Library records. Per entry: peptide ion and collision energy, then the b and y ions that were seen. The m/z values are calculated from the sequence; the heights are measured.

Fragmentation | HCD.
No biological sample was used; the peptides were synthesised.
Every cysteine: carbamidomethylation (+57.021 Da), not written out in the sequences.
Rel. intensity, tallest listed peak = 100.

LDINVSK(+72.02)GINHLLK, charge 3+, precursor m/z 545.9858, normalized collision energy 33
147.11 38 [y1]
187.14 10 [y3²⁺]
229.12 82 [b2]
260.20 29 [y2]
342.20 6 [b3]
373.28 10 [y3]
456.25 7 [b4]
497.81 15 [y8²⁺]
510.34 19 [y4]
541.32 43 [y9²⁺]
555.31 5 [b5]
590.86 20 [y10²⁺]
624.38 30 [y5]
647.88 24 [y11²⁺]
704.42 10 [y12²⁺]
737.47 10 [y6]
761.93 12 [y13²⁺]
794.49 90 [y7]
994.60 38 [y8]
1081.64 100 [y9]
1180.70 16 [y10]

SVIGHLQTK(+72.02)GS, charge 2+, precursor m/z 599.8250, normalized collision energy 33
106.05 28 [y1]
163.07 77 [y2]
187.11 71 [b2]
300.19 6 [b3]
363.19 44 [y3]
464.24 17 [y4]
494.27 66 [b5]
518.79 4 [b9²⁺]
547.30 4 [b10²⁺]
592.29 4 [y5]
607.36 93 [b6]
705.38 6 [y6]
735.41 100 [b7]
836.46 71 [b8]
842.44 6 [y7]
899.46 23 [y8]
1012.54 45 [y9]
1036.58 30 [b9]
1093.60 12 [b10]

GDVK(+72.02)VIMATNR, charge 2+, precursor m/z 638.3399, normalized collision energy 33
173.06 3 [b2]
175.12 10 [y1]
272.12 9 [b3]
289.16 2 [y2]
390.21 10 [y3]
461.25 22 [y4]
472.24 21 [b4]
502.78 2 [y8²⁺]
552.32 1 [y9²⁺]
571.31 8 [b5]
592.29 46 [y5]
684.39 2 [b6]
705.37 100 [y6]
804.44 90 [y7]
987.52 1 [b9]
1004.56 28 [y8]
1103.62 1 [y9]

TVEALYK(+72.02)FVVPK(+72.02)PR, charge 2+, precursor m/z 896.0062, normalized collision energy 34
175.12 13 [y1]
201.12 27 [b2]
272.17 19 [y2]
330.17 22 [b3]
401.20 23 [b4]
472.29 2 [y3]
514.29 5 [b5]
569.34 100 [y4]
668.41 50 [y5]
677.35 4 [b6]
767.48 36 [y6]
877.47 6 [b7]
914.55 68 [y7]
1114.66 47 [y8]
1277.73 57 [y9]
1390.81 14 [y10]
1461.85 9 [y11]
1590.89 6 [y12]

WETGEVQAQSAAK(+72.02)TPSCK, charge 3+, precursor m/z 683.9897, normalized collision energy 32
147.11 71 [y1]
296.64 4 [y5²⁺]
307.14 4 [y2]
316.13 100 [b2]
417.18 27 [b3]
432.22 4 [y7²⁺]
491.23 8 [y4]
603.24 81 [b5]
702.31 85 [b6]
830.37 40 [b7]
901.41 41 [b8]
1029.46 10 [b9]
1187.53 17 [b11]
1220.59 3 [y11]
1258.57 8 [b12]

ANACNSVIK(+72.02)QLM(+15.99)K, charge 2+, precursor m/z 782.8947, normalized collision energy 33
147.11 46 [y1]
186.09 100 [b2]
257.12 67 [b3]
294.15 49 [y2]
407.23 48 [y3]
535.29 45 [y4]
709.84 8 [b12²⁺]
735.41 95 [y5]
848.49 96 [y6]
947.56 45 [y7]
1034.59 45 [y8]
1148.63 44 [y9]
1379.70 11 [y11]

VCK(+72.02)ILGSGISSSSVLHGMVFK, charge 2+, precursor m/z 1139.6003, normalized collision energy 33
147.11 25 [y1]
294.18 39 [y2]
393.25 23 [y3]
581.31 62 [y5]
718.37 100 [y6]
743.41 32 [b6]
831.45 52 [y7]
1104.59 24 [y10]
1191.62 20 [y11]
1278.65 65 [y12]
1391.74 21 [y13]
1448.76 34 [y14]
1535.79 45 [y15]
1592.81 98 [y16]
1705.89 52 [y17]
1885.95 23 [b18]

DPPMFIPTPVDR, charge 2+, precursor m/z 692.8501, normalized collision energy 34
175.12 45 [y1]
213.09 22 [b2]
290.15 4 [y2]
310.14 20 [b3]
441.18 10 [b4]
486.27 7 [y4]
588.25 13 [b5]
635.34 5 [y11²⁺]
684.37 100 [y6]
701.33 13 [b6]
797.45 31 [y7]
944.52 33 [y8]
1075.56 18 [y9]
1172.61 68 [y10]

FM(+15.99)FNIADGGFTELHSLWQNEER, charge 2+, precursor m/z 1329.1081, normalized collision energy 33
175.12 52 [y1]
295.11 98 [b2]
304.16 23 [y2]
433.20 10 [y3]
442.18 20 [b3]
547.25 28 [y4]
556.22 25 [b4]
669.31 16 [b5]
675.31 45 [y5]
861.38 64 [y6]
901.93 16 [y15²⁺]
974.47 32 [y7]
1061.50 100 [y8]
1198.56 68 [y9]
1311.64 27 [y10]
1440.69 20 [y11]
1541.73 24 [y12]
1688.80 8 [y13]
1802.85 21 [y15]
1917.87 11 [y16]
1988.91 12 [y17]

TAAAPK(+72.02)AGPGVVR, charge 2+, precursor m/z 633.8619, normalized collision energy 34
173.09 28 [b2]
175.12 27 [y1]
244.13 50 [b3]
274.19 3 [y2]
315.17 7 [b4]
428.26 6 [y8²⁺]
476.78 74 [y9²⁺]
512.30 7 [y10²⁺]
527.33 4 [y5]
584.35 16 [y6]
655.39 26 [y7]
855.50 13 [y8]
952.56 100 [y9]
1023.59 10 [y10]
1094.63 8 [y11]

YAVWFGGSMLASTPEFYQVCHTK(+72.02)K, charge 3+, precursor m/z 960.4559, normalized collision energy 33
147.11 4 [y1]
235.11 100 [b2]
334.18 33 [b3]
347.23 10 [y2]
448.28 15 [y3]
520.26 15 [b4]
585.34 15 [y4]
667.32 8 [b5]
724.35 2 [b6]
999.44 3 [b9]

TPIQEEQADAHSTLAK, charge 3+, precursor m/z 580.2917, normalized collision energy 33
147.11 100 [y1]
199.11 79 [b2]
218.15 67 [y2]
260.16 2 [y5²⁺]
312.19 39 [b3]
328.69 41 [y6²⁺]
331.23 18 [y3]
364.21 71 [y7²⁺]
421.72 17 [y8²⁺]
432.28 24 [y4]
440.25 35 [b4]
457.24 16 [y9²⁺]
519.31 88 [y5]
521.27 11 [y10²⁺]
569.29 31 [b5]
585.79 18 [y11²⁺]
610.78 13 [b11²⁺]
650.31 39 [y12²⁺]
654.30 20 [b12²⁺]
656.37 63 [y6]
698.34 36 [b6]
704.82 14 [b13²⁺]
714.34 61 [y13²⁺]
727.41 56 [y7]
761.36 5 [b14²⁺]
770.88 41 [y14²⁺]
819.41 9 [y15²⁺]
826.39 19 [b7]
842.44 80 [y8]
897.43 6 [b8]
913.47 82 [y9]
1012.46 18 [b9]
1041.53 28 [y10]
1083.50 10 [b10]
1170.57 40 [y11]
1299.62 40 [y12]
1427.68 4 [y13]

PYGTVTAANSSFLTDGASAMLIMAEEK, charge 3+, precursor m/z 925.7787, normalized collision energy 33
147.11 54 [y1]
261.12 19 [b2]
276.16 33 [y2]
318.14 28 [b3]
405.20 27 [y3]
419.19 34 [b4]
476.24 79 [y4]
518.26 38 [b5]
518.26 38 [y9²⁺]
607.28 99 [y5]
619.31 31 [b6]
690.35 49 [b7]
720.36 86 [y6]
761.38 39 [b8]
833.44 59 [y7]
875.43 25 [b9]
962.46 20 [b10]
964.48 87 [y8]
1035.52 64 [y9]
1049.49 20 [b11]
1122.55 100 [y10]
1193.59 23 [y11]
1196.56 27 [b12]
1250.61 50 [y12]
1309.64 20 [b13]
1365.64 36 [y13]
1466.69 43 [y14]
1525.72 9 [b15]
1579.77 7 [y15]

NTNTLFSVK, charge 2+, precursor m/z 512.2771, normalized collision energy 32
147.11 86 [y1]
216.10 99 [b2]
246.18 25 [y2]
333.21 56 [y3]
347.71 1 [y6²⁺]
431.19 12 [b4]
480.28 80 [y4]
593.37 49 [y5]
691.34 3 [b6]
694.41 58 [y6]
808.46 100 [y7]
877.44 1 [b8]
909.50 13 [y8]